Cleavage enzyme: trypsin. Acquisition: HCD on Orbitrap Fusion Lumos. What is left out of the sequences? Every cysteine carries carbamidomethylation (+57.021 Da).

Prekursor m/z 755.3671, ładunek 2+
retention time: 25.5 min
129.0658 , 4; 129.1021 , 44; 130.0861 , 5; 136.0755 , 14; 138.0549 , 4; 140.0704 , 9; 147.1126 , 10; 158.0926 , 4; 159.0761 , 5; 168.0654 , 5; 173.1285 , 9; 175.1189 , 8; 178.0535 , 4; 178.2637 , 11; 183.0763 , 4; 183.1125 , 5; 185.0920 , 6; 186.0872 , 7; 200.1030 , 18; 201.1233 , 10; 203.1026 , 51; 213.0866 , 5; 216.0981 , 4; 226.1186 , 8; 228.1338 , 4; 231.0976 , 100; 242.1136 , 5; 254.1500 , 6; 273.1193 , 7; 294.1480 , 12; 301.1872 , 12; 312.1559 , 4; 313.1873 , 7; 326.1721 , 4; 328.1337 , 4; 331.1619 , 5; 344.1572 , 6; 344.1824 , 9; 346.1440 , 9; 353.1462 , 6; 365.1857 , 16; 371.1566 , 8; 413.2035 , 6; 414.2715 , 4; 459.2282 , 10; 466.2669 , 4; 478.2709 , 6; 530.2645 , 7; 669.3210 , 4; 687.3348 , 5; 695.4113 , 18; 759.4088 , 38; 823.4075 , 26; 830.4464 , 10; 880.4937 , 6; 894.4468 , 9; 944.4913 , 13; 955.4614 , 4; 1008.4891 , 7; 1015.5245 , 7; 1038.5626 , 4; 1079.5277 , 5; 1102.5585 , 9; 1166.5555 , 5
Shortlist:
1. TELSANAPTM[+15.9949]IAM[+15.9949]K (99%)
Chemical formula: C62H108N16O23S2
Precursor mass error: -1.2 ppm
Intensity explained: 74%
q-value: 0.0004
Observed mass: 1508.720 Da
Peak assignments:
* 147.1126 = y_1
* 294.1480 = y_2
* 365.1857 = y_3
* 478.2709 = y_4
* 823.4075 = y_7
* 894.4468 = y_8
* 1008.4891 = y_9
* 1079.5277 = y_10
* 1166.5555 = y_11
* 231.0976 = b_2
* 344.1824 = b_3
* 687.3348 = b_7
* 129.1021 = y_1-H2O
* 130.0861 = y_1-NH3
* 301.1872 = y_3-CH4SO
* 414.2715 = y_4-CH4SO
* 759.4088 = y_7-CH4SO
* 830.4464 = y_8-CH4SO
* 944.4913 = y_9-CH4SO
* 1015.5245 = y_10-CH4SO
* 1102.5585 = y_11-CH4SO
* 213.0866 = b_2-H2O
* 326.1721 = b_3-H2O
* 413.2035 = b_4-H2O
* 669.3210 = b_7-H2O
* 203.1026 = a_2
* 158.0926 = internal AN-CO
* 159.0761 = internal SA
* 173.1285 = internal LS-CO
* 183.1125 = internal LS-H2O
* 186.0872 = internal AN
* 201.1233 = internal LS
* 273.1193 = internal SAN
* 328.1337 = internal PTM[+15.9949]-H2O
* 344.1572 = internal SANA
* 346.1440 = internal PTM[+15.9949]
* 459.2282 = internal PTM[+15.9949]I
* 530.2645 = internal PTM[+15.9949]IA